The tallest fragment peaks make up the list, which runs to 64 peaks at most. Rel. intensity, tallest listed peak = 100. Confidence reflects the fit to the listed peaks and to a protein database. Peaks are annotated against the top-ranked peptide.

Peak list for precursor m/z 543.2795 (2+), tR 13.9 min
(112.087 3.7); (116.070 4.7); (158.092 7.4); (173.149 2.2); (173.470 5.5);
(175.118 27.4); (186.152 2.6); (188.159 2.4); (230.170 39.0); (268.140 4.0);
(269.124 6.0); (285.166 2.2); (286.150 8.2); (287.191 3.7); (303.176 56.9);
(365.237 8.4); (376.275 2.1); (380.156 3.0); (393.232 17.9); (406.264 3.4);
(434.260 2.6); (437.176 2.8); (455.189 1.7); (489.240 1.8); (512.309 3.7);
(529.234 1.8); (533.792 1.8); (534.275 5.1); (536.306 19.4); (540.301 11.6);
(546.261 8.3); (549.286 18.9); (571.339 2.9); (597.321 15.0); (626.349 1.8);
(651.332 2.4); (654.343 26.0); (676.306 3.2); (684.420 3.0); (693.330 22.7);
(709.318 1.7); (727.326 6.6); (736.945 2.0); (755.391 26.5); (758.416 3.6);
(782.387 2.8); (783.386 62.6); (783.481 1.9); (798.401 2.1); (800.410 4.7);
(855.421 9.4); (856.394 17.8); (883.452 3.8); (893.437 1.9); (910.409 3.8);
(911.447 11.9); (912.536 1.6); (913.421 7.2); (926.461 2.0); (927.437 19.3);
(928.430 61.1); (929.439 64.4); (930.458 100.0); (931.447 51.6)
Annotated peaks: 783.39 is b5, 303.18 is y2, 230.17 is tag ion, 175.12 is y1, 755.39 is a5, 654.34 is b4, 693.33 is y6, 393.23 is b1, 597.32 is b3, 911.45 is b6, 540.30 is b2, 365.24 is a1, 546.26 is y5, 286.15 is y2-NH3, 158.09 is y1-NH3, 534.28 is precursor-H2O++, 883.45 is a6, 112.09 is imm. R-NH3, 512.31 is a2, 676.31 is y6-NH3, 285.17 is y2-H2O, 893.44 is b6-H2O, 529.23 is y5-NH3, 489.24 is y4, 626.35 is a4
Candidates:
- [+229.1629]-YFGGEQR (0.99)
Modifications: a TMT 6/10/11-plex tag on the N-terminus
Chemical formula: C46[13C]4H73N12[15N]O14
Monoisotopic mass: 1084.5504 Da
Intensity explained: 45%
Bond coverage: 6 of 6
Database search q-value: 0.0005
Measured neutral mass: 1084.544 Da
Order taken from the database: none

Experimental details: The origin of the sample is Thermochaetoides thermophila. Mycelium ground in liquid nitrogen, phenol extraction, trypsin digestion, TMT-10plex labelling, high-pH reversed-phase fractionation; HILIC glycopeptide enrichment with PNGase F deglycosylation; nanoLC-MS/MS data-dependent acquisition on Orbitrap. Sample conditions: strain: CGMCC 3.17990; material: mycelium; medium: CCM medium; time: 3 days growth; temperature: 30, 50 and 55 °C mixed in one TMT set; fraction: 2. Digested with trypsin. How were the spectra acquired? On Q Exactive Plus, using HCD.